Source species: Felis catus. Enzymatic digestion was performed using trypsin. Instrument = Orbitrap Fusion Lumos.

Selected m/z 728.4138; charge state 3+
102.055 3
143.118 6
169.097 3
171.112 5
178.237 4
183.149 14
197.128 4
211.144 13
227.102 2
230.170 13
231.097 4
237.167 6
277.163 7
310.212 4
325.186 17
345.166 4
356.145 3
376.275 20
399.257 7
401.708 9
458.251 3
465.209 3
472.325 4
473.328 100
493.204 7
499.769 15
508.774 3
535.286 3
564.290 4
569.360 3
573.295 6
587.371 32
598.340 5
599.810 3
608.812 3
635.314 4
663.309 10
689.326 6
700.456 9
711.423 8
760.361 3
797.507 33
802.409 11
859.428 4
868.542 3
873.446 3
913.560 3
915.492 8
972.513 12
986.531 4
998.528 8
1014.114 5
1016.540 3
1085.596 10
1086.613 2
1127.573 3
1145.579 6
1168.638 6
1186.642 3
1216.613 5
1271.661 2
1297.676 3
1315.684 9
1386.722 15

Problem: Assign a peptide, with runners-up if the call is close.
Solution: VAPEEHPVLLTEAPLNPK(+229.16), probability 99%

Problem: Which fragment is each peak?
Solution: 102.055: imm. E, 143.118: a2, 169.097: AP internal, 171.112: b2, 183.149: PL-CO internal, 197.128: PV internal, 211.144: PL internal, 227.102: PE internal, 230.170: cleaved tag, 231.097: TE internal, 237.167: y2^2+, 310.212: PVL internal, 325.186: PLN internal, 356.145: PEE internal, 376.275: y1, 399.257: y5^2+, 473.328: y2, 493.204: PEEH internal, 569.360: y3-H2O, 587.371: y3, 635.314: a6, 663.309: b6, 689.326: PEEHPV internal, 700.456: y4, 760.361: b7, 797.507: y5, 859.428: b8, 868.542: y6, 972.513: b9, 1085.596: b10, 1168.638: b11-H2O, 1186.642: b11, 1297.676: b12-H2O, 1315.684: b12, 1386.722: b13

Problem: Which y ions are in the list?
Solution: y1, y2, y3, y4, y5 and y6.